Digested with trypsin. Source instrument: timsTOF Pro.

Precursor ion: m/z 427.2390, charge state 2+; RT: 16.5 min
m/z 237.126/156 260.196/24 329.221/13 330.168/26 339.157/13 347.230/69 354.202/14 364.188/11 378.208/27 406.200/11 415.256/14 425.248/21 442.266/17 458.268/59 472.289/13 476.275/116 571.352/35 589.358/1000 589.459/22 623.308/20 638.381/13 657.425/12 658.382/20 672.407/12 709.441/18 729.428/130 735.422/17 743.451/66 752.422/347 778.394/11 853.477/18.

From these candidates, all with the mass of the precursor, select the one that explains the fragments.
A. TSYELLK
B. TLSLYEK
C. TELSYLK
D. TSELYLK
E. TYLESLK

Candidate E: TYLESLK. The counts of b and y ions that match are 2 for A, 2 for B, 2 for C, 2 for D and 6 for E.

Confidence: secure
Ions assigned:
  237.126 a2
  260.196 y2
  329.221 y3-H2O
  330.168 internal-LES
  347.230 y3
  378.208 b3
  406.200 internal-YLE
  458.268 y4-H2O
  476.275 y4
  571.352 y5-H2O
  589.358 y5
  752.422 y6